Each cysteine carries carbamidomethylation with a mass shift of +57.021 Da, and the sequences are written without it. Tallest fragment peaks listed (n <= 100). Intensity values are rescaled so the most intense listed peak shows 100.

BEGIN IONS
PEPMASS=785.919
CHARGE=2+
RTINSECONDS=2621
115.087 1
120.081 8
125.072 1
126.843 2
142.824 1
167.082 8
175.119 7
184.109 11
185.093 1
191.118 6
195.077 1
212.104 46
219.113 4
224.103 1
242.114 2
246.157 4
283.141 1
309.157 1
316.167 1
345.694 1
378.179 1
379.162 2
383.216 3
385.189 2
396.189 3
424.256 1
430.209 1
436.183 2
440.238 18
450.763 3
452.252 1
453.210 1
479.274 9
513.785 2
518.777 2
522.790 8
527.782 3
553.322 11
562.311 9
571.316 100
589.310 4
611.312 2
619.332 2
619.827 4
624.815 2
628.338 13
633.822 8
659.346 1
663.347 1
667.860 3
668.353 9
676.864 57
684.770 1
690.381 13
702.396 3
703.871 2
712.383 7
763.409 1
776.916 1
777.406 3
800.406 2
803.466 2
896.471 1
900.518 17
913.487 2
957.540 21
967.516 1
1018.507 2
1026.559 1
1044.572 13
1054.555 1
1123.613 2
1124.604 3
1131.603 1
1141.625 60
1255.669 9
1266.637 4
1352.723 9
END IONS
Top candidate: FAPNPSGPLHIGHAR, 99%
Modifications: none | Elemental formula: C71H107N23O18 | Calculated mass: 1569.8164 Da | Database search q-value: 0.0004 | From protein: Glutamate--tRNA ligase (gltX, Q6LYI0) | Location: 98-112 | Taxon: Methanococcus maripaludis
Ion assignments:
ion	m/z
y1	175.119
y2	246.157
y3	383.216
y4	440.238
y5	553.322
y6	690.381
y7	803.466
y8	900.518
y8(2+)	450.763
y9	957.540
y9(2+)	479.274
y10	1044.572
y10(2+)	522.790
y11	1141.625
y11(2+)	571.316
y12	1255.669
y12(2+)	628.338
y13	1352.723
y13(2+)	676.864
y14(2+)	712.383
b2	219.113
b3	316.167
b4	430.209
b10	1018.507
b11	1131.603
b13(2+)	663.347
y10-H2O	1026.559
y10-H2O(2+)	513.785
y11-H2O	1123.613
y11-NH3	1124.604
y11-H2O(2+)	562.311
y12-H2O(2+)	619.332
y12-NH3(2+)	619.827
y13-H2O(2+)	667.860
y13-NH3(2+)	668.353
y14-NH3(2+)	703.871
a2	191.118
precursor-H2O(2+)	776.916
precursor-NH3(2+)	777.406
int(PS-H2O)	167.082
int(PN-CO)	184.109
int(PS)	185.093
int(PN)	212.104
int(PSG-H2O)	224.103
int(PSG)	242.114
int(APN)	283.141
int(PNP)	309.157
int(PNPS)	396.189
int(PSGPL)	452.252
int(PNPSG)	453.210
int(PSGPLH)	589.310
imm. F	120.081

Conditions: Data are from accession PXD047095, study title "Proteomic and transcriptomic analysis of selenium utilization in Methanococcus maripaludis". Sample origin: Methanococcus maripaludis. Recorded for this sample: strain: JJ (DSM 2067); genome: CP026606; material: cells; medium: McSe medium. Digestion of the proteins employed trypsin. Acquisition: HCD on Q Exactive.